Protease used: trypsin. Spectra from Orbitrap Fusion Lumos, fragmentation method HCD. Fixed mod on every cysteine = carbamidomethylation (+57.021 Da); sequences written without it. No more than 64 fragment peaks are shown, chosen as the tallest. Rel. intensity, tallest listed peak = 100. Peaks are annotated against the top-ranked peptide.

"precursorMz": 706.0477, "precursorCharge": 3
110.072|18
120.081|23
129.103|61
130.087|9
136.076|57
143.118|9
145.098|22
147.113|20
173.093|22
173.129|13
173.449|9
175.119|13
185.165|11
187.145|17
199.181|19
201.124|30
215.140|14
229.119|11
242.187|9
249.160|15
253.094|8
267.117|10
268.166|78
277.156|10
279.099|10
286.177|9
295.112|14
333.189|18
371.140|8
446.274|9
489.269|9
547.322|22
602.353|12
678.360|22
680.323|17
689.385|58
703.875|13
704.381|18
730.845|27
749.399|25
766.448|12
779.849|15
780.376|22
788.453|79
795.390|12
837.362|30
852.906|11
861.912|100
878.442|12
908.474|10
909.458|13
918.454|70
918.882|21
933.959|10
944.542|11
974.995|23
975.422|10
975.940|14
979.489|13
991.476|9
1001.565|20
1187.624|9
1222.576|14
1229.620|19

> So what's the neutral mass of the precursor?
2115.121 Da, i.e. (m/z − 1.00728) × 3.

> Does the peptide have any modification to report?
No modification to report.

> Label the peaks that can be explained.
y1 +K (147.11), y4 +NVE (489.27), y5 +L (602.35), y6 +S (689.39), y7 +V (788.45), y9 +GV (944.54), y10 +G (1001.57), y12 +GE (1187.62), b2 +IK (242.19), b7 (766.45), b12 (1229.62), y1-H2O (129.10), y1-NH3 (130.09), int. VVS-H2O (268.17), int. VVS (286.18), immonium Y (136.08)

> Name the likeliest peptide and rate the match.
IKPNAEIYGEGGVVSLNVEK
Confidence in the match: 0.99

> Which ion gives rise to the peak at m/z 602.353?
Ion y5 is the peak at m/z 602.353: the last 5 residues (LNVEK), charge 1+.